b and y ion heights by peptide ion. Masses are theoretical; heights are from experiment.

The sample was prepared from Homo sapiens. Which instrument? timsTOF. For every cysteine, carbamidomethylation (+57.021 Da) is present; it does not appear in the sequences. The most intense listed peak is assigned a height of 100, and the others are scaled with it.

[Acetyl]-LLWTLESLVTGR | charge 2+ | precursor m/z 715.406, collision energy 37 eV
232.140 70 y2
269.186 84 b2
333.188 48 y3
432.257 79 y4
455.265 37 b3
545.341 58 y5
556.313 100 b4
632.373 62 y6
761.415 31 y7
874.499 74 y8
975.547 58 y9
1161.626 62 y10
1274.710 43 y11

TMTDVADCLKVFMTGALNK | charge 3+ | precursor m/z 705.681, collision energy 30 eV
334.143 80 b3
490.765 100 y9²⁺
603.346 49 y6
734.387 59 y7
833.936 65 y15²⁺
891.450 53 y16²⁺
980.523 37 y9

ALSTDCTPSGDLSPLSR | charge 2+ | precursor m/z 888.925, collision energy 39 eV
262.151 19 y2
272.160 39 b3
373.208 36 b4
472.288 38 y4
488.235 41 b5
559.320 14 y5
648.266 48 b6
672.404 17 y6
749.313 28 b7
787.431 12 y7
844.452 11 y8
931.484 20 y9
933.398 14 b9
990.420 14 b10
1028.537 100 y10
1105.447 28 b11
1129.585 68 y11
1218.531 25 b12
1289.615 20 y12
1305.563 22 b13
1404.642 40 y13
1515.700 10 b15

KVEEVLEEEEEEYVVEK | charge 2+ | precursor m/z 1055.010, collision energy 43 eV
276.155 100 y2
585.324 79 b5
698.408 41 b6
766.398 29 y6
827.451 40 b7
1024.483 32 y8
1085.536 40 b9
1524.695 49 y12

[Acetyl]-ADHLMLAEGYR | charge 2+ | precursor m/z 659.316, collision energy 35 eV
338.182 8 y2
366.141 68 b3
395.204 12 y3
479.225 30 b4
524.246 30 y4
595.283 14 y5
610.265 17 b5
708.367 10 y6
723.349 13 b6
794.387 12 b7
839.408 100 y7
923.429 6 b8
952.492 17 y8
980.451 7 b9
1089.551 8 y9
1143.514 7 b10
1204.578 6 y10

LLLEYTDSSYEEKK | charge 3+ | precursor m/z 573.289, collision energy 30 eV
227.175 17 b2
275.208 40 y2
340.259 73 b3
404.250 34 y3
469.302 25 b4
493.227 28 y8²⁺
533.293 54 y4
543.751 41 y9²⁺
625.283 100 y10²⁺
632.365 30 b5
689.804 58 y11²⁺
696.356 20 y5
733.413 32 b6
746.346 38 y12²⁺
783.388 70 y6
802.888 73 y13²⁺
870.420 65 y7
985.447 45 y8
1086.495 26 y9
1249.558 12 y10
1378.601 20 y11

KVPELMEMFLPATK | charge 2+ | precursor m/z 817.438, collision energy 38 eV
228.171 41 b2
248.160 30 y2
319.198 29 y3
416.250 100 y4
454.266 38 b4
529.334 65 y5
567.350 27 b5
676.403 60 y6
698.391 21 b6
807.443 32 y7
827.433 19 b7
936.486 34 y8
958.474 23 b8
1067.526 30 y9
1105.542 32 b9
1180.610 25 y10
1218.626 32 b10
1309.653 19 y11
1406.706 35 y12
1487.764 42 b13
1505.774 28 y13

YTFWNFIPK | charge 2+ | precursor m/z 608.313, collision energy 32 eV
265.118 57 b2
504.318 63 y4
598.266 35 b4
618.361 100 y5
804.440 38 y6
951.509 25 y7
1052.556 52 y8

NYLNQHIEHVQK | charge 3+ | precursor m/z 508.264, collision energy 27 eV
275.171 88 y2
445.746 100 y7²⁺
509.775 67 y8²⁺
566.797 71 y9²⁺
623.339 78 y10²⁺
640.341 61 y5
704.870 36 y11²⁺
753.425 54 y6
883.442 41 b7

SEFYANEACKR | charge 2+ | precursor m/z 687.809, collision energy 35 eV
217.082 65 b2
303.214 81 y2
364.150 51 b3
463.245 43 y3
527.214 41 b4
534.282 100 y4
598.251 60 b5
663.324 41 y5
712.294 55 b6
777.367 41 y6
841.336 63 b7
848.404 80 y7
1011.468 56 y8
1158.536 37 y9
1287.579 22 y10

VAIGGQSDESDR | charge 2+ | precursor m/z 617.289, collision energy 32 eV
377.178 30 y3
506.221 44 y4
526.298 27 b6
621.247 24 y5
708.279 36 y6
836.338 12 y7
893.360 29 y8
950.381 100 y9
1063.465 20 y10
1134.502 26 y11